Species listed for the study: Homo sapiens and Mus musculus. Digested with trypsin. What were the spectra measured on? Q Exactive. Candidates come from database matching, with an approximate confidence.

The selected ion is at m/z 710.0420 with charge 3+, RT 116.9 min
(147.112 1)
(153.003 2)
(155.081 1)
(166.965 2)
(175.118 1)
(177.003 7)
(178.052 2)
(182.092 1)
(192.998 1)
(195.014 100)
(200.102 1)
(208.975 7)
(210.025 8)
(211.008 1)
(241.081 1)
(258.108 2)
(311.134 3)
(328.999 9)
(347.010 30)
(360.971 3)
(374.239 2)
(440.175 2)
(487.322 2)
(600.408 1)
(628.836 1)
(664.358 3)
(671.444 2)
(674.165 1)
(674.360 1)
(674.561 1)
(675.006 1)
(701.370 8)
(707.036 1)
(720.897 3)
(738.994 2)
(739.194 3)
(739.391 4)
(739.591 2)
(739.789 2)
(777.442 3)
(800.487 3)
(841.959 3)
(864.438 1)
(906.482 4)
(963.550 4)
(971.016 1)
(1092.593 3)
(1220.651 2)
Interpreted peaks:
- y1, 175.118
- y11^2, 628.836
- y12^2, 664.358
- y13^2, 720.897
- y14^2, 777.442
- y15^2, 841.959
- y16^2, 906.482
Peptide candidates:
* TSQEELLAEVVQGQSRTPR (confidence 90%)
Mods: none
Formula: C88H150N28O33
Calculated mass: 2127.0920 Da
Precursor error: +5.7 ppm
Bond coverage: 7 of 18
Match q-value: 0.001
Protein match: Zinc finger CCCH domain-containing protein 14 (ZC3H14, Q6PJT7)
Residues: 389-407
Measured neutral mass: 2127.104 Da
Residues the ladder does not order: T1-Q3, E9-P18